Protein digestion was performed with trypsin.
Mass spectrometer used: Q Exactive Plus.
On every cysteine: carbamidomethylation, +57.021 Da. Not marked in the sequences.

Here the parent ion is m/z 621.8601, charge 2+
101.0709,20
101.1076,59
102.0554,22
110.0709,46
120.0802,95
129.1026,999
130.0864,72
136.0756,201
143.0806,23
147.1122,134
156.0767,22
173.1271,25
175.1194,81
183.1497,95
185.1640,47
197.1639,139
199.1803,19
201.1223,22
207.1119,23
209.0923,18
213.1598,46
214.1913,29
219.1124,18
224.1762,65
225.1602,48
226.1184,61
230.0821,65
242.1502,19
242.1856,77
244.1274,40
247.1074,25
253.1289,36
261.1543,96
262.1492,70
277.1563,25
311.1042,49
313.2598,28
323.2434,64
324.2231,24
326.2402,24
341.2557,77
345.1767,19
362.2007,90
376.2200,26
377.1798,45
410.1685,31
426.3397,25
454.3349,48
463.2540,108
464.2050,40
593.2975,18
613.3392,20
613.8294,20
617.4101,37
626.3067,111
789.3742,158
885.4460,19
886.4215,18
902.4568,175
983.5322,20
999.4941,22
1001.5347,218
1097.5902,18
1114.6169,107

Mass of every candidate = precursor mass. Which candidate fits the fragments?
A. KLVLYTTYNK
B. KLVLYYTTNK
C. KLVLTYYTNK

B fits best. Matches among the b and y ions: 11 for A, 13 for B and 10 for C.

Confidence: 0.99
Ions assigned:
a(1): 101.1076
y(1)-H2O: 129.1026
y(1)-NH3: 130.0864
immonium Y: 136.0756
y(1): 147.1122
int(LV-CO): 185.1640
int(LV): 213.1598
a(2): 214.1913
b(2)-H2O: 224.1762
b(2)-NH3: 225.1602
b(2): 242.1856
y(2)-NH3: 244.1274
y(2): 261.1543
a(3): 313.2598
b(3)-H2O: 323.2434
b(3)-NH3: 324.2231
int(LVL): 326.2402
b(3): 341.2557
y(3)-NH3: 345.1767
y(3): 362.2007
int(VLY): 376.2200
a(4): 426.3397
b(4): 454.3349
y(4): 463.2540
precursor-NH3^2+: 613.3392
b(5): 617.4101
y(5): 626.3067
y(6): 789.3742
y(7)-NH3: 885.4460
y(7): 902.4568
y(8)-H2O: 983.5322
y(8): 1001.5347
y(9)-NH3: 1097.5902
y(9): 1114.6169